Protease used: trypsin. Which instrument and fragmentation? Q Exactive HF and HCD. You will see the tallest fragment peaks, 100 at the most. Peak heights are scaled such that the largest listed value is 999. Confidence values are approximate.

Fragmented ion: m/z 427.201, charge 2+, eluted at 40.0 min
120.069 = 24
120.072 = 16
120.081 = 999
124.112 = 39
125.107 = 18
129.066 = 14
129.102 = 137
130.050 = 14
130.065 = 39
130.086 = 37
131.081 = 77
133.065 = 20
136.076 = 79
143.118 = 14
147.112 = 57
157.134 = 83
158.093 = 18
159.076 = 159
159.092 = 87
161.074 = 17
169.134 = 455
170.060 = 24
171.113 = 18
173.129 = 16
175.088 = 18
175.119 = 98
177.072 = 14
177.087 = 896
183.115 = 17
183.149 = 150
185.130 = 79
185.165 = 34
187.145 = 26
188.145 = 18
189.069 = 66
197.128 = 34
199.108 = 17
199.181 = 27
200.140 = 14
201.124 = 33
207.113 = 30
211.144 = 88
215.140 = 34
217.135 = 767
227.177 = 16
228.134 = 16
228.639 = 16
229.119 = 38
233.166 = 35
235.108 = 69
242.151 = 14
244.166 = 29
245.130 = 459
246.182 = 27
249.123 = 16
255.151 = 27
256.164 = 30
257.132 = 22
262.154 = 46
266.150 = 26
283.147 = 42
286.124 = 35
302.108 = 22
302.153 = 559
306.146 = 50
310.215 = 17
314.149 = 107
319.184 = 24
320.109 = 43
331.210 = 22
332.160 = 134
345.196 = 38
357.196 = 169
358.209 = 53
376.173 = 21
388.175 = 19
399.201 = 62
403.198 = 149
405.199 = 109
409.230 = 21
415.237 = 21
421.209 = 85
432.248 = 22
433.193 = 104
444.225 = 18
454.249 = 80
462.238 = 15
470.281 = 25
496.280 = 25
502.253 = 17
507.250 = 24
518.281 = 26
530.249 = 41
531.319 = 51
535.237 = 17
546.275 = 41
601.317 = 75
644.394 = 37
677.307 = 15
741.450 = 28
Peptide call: LMGMPFSA
Est. probability: 0.95
PTMs: none
Calculated monoisotopic mass: 852.3874 Da
Cleavages seen: 5 of 7
Precursor neutral mass: 852.387 Da
Stretches of unproven order: L1-M2, S7-A8
Fragment annotation: [(120.081, "imm(F)"), (159.076, "y2-H2O"), (161.074, "internal MG-CO"), (177.087, "y2"), (189.069, "internal MG"), (207.113, "internal FS-CO"), (217.135, "a2"), (235.108, "internal FS"), (245.130, "b2"), (286.124, "internal GMP"), (302.153, "b3"), (306.146, "y3-H2O"), (314.149, "internal PFS-H2O"), (320.109, "internal MGM"), (332.160, "internal PFS"), (403.198, "y4-H2O"), (405.199, "a4"), (421.209, "y4"), (433.193, "b4"), (502.253, "a5"), (530.249, "b5"), (677.307, "b6")]